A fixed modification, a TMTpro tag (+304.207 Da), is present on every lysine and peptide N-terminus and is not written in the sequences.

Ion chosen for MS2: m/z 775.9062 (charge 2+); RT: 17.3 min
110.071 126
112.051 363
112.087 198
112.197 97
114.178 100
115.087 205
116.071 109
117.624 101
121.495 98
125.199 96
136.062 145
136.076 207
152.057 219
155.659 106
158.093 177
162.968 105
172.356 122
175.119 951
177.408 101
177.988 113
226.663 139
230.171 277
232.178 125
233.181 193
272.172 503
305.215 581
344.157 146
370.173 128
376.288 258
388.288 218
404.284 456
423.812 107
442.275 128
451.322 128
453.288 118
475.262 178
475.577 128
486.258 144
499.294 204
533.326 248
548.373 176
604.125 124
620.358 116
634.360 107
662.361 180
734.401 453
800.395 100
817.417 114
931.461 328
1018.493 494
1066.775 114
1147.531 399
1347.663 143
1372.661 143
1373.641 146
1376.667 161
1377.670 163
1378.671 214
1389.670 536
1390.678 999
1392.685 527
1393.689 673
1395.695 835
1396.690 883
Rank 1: VESGGPGTSAASAR
Estimated confidence: 90%
Mods: only the fixed ones | Chemical formula: C57[13C]7H108N18[15N]2O24 | Precursor mass error: -2.7 ppm | Intensity explained: 31% | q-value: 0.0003 | Protein match: Multiple myeloma tumor-associated protein 2 (MMTAG2, Q9BU76) | Observed mass: 1549.798 Da | Residues the ladder does not order: P6-S9, A10-A13
Fragment annotation: y1 (175.119), y5 (475.262), y9 (817.417), y11 (931.461), y12 (1018.493), y13 (1147.531), b1 (404.284), b2 (533.326), b3 (620.358), b5 (734.401), y1-NH3 (158.093), y9-NH3 (800.395), a1 (376.288), Imm-R-NH3 (112.087), intact tag (305.215)

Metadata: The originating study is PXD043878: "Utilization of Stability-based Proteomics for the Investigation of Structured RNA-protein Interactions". Material from Homo sapiens was analysed. Sample details: strain: LNCaP; material: nuclear lysate. Enzyme: trypsin. Acquisition: HCD on Orbitrap Exploris 480.